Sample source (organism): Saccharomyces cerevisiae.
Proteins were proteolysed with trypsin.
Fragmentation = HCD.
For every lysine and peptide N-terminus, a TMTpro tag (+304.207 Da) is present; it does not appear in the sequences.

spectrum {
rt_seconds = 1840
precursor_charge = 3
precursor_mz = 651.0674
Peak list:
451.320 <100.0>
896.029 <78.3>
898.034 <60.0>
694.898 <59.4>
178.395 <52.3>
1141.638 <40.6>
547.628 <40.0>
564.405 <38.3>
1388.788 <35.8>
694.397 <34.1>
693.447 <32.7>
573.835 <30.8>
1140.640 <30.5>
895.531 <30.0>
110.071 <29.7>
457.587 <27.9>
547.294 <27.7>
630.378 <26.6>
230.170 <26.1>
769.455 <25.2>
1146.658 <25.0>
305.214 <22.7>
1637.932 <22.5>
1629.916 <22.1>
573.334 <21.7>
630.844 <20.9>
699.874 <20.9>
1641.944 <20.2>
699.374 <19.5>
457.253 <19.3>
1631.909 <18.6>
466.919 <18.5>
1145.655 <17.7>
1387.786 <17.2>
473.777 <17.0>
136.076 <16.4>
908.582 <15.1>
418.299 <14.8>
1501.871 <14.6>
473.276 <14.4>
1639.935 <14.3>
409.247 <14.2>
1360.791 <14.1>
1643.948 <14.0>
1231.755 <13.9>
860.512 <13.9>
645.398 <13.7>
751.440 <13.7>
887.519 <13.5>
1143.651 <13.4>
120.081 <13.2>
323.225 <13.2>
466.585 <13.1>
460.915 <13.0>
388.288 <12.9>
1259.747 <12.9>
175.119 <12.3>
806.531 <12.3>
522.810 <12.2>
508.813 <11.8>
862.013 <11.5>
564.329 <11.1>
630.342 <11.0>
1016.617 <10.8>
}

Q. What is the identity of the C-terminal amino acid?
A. Lysine [K].

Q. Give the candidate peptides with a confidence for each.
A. LRNEQVTIELK (firm)

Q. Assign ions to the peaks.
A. [(451.320, "y1"), (564.405, "y2"), (694.397, "b9 2+"), (693.447, "y3"), (573.835, "b7 2+ isotope"), (1146.658, "b7 isotope"), (305.214, "whole tag"), (573.334, "b7 2+"), (1145.655, "b7"), (1387.786, "b9"), (473.777, "b5 2+ isotope"), (418.299, "b1"), (473.276, "b5 2+"), (409.247, "b4 2+"), (806.531, "y4"), (522.810, "b6 2+"), (564.329, "b7-H2O 2+")]

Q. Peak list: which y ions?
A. y1, y2, y3 and y4.